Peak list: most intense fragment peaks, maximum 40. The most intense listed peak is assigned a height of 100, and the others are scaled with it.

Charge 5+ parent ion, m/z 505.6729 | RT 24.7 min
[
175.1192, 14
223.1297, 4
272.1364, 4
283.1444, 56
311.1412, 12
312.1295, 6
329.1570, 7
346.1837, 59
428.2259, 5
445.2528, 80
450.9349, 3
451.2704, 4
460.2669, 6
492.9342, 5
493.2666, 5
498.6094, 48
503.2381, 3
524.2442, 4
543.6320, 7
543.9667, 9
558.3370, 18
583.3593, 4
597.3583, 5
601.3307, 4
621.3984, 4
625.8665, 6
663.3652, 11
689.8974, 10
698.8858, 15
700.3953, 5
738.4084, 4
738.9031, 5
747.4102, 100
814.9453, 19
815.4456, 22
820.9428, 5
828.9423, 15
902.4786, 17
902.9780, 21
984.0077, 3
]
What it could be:
#1 YFPAFEK[+28.0313]VLK[+28.0313]SHGQDYLVGNR, outside chance
Measured neutral mass: 2523.328 Da
Ion assignments:
- 175.1192: y1
- 223.1297: y4²⁺
- 272.1364: y2-NH3
- 283.1444: a2
- 311.1412: b2
- 329.1570: y3-NH3
- 346.1837: y3
- 428.2259: y4-NH3
- 445.2528: y4
- 558.3370: y5
- 902.4786: b15²⁺
- 902.9780: b15²⁺+i
- 984.0077: b16²⁺

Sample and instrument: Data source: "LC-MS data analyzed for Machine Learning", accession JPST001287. The material is from Mus musculus. Sample details: strain: C57BL/6; material: liver; health: healthy adult male; extract: tryptic and Lys-C peptides; mix: light and heavy dimethyl-labelled liver digest 1:1. Enzyme used for proteolysis: trypsin. Instrument used: Q Exactive.